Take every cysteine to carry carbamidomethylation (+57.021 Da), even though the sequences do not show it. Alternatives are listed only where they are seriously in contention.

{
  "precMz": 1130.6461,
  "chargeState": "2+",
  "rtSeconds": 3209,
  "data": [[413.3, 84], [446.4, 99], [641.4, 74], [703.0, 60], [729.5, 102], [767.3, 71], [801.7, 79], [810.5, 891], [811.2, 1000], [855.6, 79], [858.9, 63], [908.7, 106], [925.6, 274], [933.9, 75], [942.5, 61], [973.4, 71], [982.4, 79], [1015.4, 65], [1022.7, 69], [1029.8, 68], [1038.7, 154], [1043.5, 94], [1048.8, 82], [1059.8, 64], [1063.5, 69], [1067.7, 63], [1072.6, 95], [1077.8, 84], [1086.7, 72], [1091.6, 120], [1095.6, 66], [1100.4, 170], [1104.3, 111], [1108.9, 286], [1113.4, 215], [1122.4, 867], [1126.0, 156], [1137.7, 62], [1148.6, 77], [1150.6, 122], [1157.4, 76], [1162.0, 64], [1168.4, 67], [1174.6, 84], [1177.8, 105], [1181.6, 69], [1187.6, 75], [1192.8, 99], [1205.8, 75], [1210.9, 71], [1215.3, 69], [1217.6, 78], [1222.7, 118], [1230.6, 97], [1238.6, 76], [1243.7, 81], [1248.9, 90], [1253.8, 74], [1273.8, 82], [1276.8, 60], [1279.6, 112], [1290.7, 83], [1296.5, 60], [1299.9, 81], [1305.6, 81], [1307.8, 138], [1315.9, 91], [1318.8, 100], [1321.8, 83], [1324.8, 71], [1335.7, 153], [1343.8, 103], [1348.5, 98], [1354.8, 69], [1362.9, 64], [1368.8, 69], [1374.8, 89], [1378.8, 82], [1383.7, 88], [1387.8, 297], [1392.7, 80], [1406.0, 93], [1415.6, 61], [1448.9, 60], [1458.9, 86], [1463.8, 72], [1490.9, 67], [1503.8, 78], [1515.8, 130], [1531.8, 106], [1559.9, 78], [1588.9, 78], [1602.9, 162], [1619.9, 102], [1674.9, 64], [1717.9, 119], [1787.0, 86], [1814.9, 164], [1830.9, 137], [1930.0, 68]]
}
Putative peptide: GQKVLDSGAPIRIPVGPETLGR (99%)
PTMs: none
Formula: C99H170N30O30
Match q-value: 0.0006
Protein: ATP synthase subunit beta (ATP5F1B, A0A6J0SV67)
Location: 125-146
Protein's organism: Pogona vitticeps
Order taken from the database: G1-V4, L5-D6, S7-A9, I11-R12, P14-V15, P17-E18, T19-R22
Marked peaks: 446.4 is y_4; 729.5 is y_7; 925.6 is y_9; 1038.7 is y_10; 1307.8 is y_12; 703.0 is y_13^2; 1619.9 is y_16; 810.5 is y_16^2; 413.3 is b_4; 641.4 is b_6; 1222.7 is b_12; 1335.7 is b_13; 1531.8 is b_15; 1588.9 is b_16; 1814.9 is b_18; 1177.8 is y_11-NH3; 1290.7 is y_12-NH3; 1387.8 is y_13-NH3; 1458.9 is y_14-NH3; 1515.8 is y_15-NH3; 1602.9 is y_16-NH3; 1717.9 is y_17-NH3; 1930.0 is y_19-NH3; 1205.8 is b_12-NH3; 1318.8 is b_13-NH3

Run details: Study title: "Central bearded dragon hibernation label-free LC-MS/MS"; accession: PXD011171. Sample origin: Pogona vitticeps. The peptides result from digestion with trypsin. The measurements were made on Orbitrap Fusion Lumos. Low-resolution MS/MS; allow 0.5 m/z on fragment masses.